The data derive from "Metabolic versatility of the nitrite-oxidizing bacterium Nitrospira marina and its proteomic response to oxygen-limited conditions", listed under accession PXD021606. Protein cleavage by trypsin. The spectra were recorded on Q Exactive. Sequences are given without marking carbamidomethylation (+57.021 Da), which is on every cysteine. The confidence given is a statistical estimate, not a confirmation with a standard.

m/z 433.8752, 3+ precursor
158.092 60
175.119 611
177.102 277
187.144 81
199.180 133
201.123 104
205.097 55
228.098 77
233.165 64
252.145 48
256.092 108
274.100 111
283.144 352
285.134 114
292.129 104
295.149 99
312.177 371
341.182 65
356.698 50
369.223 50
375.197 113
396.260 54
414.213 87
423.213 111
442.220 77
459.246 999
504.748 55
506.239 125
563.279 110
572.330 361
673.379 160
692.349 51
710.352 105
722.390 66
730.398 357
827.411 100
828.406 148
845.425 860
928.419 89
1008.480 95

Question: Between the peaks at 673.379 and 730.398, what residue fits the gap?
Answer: Difference 57.019, in line with glycine (G) (residue mass 57.021).

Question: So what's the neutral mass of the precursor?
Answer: A neutral mass of 1298.604 Da follows from (m/z − 1.00728) × 3.

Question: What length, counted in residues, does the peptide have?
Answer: Peptide length = 11 residues.

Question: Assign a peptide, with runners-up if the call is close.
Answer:
#1 SGFYN(+0.98)GTIFHR [very high]

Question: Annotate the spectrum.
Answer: 175.119 = y1+, 312.177 = y2+, 459.246 = y3+, 572.330 = y4+, 673.379 = y5+, 730.398 = y6+, 845.425 = y7+, 423.213 = y7++, 1008.480 = y8+, 504.748 = y8++, 292.129 = b3+, 158.092 = y1-NH3+, 295.149 = y2-NH3+, 442.220 = y3-NH3+, 356.698 = y6-H2O++, 827.411 = y7-H2O+, 828.406 = y7-NH3+, 414.213 = y7-H2O++, 177.102 = internal-GF-CO, 205.097 = internal-GF, 256.092 = internal-N(+0.98)GT-H2O, 274.100 = internal-N(+0.98)GT, 285.134 = internal-FH